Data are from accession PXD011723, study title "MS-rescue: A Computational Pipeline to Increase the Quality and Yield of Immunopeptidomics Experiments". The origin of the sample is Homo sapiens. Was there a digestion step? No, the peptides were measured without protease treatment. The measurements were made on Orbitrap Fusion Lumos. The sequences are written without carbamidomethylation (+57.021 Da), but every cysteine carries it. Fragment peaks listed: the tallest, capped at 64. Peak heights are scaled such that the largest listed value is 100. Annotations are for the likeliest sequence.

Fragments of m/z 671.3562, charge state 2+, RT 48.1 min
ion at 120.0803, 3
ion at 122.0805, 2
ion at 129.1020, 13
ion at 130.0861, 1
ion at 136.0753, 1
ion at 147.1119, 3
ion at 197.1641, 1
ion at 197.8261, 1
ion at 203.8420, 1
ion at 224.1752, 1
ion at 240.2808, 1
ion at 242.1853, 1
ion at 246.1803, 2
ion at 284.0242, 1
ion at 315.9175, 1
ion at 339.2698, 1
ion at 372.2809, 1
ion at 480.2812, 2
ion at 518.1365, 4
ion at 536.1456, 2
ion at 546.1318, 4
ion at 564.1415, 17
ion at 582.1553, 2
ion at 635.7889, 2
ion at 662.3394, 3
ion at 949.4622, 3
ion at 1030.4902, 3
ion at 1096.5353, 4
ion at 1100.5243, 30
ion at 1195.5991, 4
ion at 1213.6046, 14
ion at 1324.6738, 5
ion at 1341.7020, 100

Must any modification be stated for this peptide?
No, there is none to report.

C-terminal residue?
Residue: lysine (K).

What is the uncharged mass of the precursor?
1340.698 Da, which is the difference m/z − 1.00728 multiplied by 2.

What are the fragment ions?
120.0803 imm. F | 129.1020 y1-H2O | 130.0861 y1-NH3 | 136.0753 imm. Y | 147.1119 y1 | 224.1752 b2-H2O | 242.1853 b2 | 246.1803 y2 | 480.2812 y4 | 662.3394 parent-H2O++ | 949.4622 b8 | 1096.5353 b9 | 1100.5243 y9 | 1195.5991 b10 | 1213.6046 y10 | 1341.7020 parent

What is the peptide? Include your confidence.
KLAEQYESFVK 99%

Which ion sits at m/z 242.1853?
The ion observed at m/z 242.1853 is b2. It represents the first 2 residues (KL), charge 1+.

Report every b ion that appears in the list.
b2, b8, b9 and b10.

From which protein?
Akirin-1 (AKIRIN1, Q9H9L7), residues 163 to 173.